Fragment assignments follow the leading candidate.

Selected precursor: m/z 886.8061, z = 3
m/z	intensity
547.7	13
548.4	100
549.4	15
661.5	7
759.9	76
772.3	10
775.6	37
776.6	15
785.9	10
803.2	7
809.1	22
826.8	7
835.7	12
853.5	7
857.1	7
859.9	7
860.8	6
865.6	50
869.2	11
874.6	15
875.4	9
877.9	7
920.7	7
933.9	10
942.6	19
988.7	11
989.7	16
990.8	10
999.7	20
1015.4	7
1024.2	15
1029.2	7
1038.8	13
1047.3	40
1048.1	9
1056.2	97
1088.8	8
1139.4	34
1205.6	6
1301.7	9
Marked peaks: 548.4 is y2; 661.5 is y3; 775.6 is y4; 874.6 is y5; 989.7 is y6; 1088.8 is y7; 988.7 is y13++; 1139.4 is y16++; 759.9 is y16+++; 809.1 is y17+++; 1301.7 is b9; 785.9 is b12++; 835.7 is b13++; 942.6 is b15++; 999.7 is b16++; 1056.2 is b17++; 1047.3 is b17-H2O++; 549.4 is y2 isotope; 776.6 is y4 isotope; 875.4 is y5 isotope; 990.8 is y6 isotope
Proposed peptides:
  FSM[+15.9949]PGFK[+304.2071]GEGPDVDVNLPK[+304.2071]: probable
  FSMP[+15.9949]GFK[+304.2071]GEGPDVDVNLPK[+304.2071]: unlikely
Same sequence; the site is what is uncertain.
Chemical formula: C108[13C]14H190N24[15N]4O35S
Explained intensity: 74%
Cleavages seen: 10 of 18
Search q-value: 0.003
Protein's organism: Homo sapiens
Observed mass: 2657.396 Da

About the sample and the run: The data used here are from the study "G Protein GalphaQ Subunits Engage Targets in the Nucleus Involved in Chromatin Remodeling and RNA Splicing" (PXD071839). Species: Homo sapiens. Proteolysis was carried out with trypsin. Measured on Orbitrap Fusion (CID). Expect fragment mass errors of up to 0.5 m/z.